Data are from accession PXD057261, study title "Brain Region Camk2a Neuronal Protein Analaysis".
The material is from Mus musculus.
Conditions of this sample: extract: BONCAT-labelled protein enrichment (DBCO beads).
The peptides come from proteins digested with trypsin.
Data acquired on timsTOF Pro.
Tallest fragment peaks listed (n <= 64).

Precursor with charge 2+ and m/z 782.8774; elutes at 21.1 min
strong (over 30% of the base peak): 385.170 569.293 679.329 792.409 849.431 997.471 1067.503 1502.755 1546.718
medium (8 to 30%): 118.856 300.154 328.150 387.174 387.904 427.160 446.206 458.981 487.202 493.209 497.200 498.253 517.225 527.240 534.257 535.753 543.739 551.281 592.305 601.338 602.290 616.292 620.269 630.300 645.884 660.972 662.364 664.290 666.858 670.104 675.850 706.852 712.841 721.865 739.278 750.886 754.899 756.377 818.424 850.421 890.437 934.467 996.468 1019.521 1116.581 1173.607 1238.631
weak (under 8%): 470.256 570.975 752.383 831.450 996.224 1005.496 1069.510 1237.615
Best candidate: [Formyl]-ADIGIAM[Oxidation]GISGSDVSK 90%
Mods: formylation on the N-terminus and oxidation on M7 | Monoisotopic mass: 1563.7450 Da | Mass error: -3.1 ppm | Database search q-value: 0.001 | Source protein: Sodium/potassium-transporting ATPase subunit alpha-2 (Atp1a2, Q6PIE5) | Position in protein: 725-740 | Precursor neutral mass: 1563.740 Da | Stretches of unproven order: A1-D2, S10-K16
Peaks accounted for: 385.170 is b4 | 679.329 is y7 | 1067.503 is y11 | 569.293 is b6 | 849.431 is y9 | 792.409 is y8 | 551.281 is b6-H2O | 328.150 is b3 | 534.257 is y11++ | 300.154 is a3 | 675.850 is y14++ | 1173.607 is y13-CH4SO | 498.253 is b5 | 996.468 is y10 | 1237.615 is y13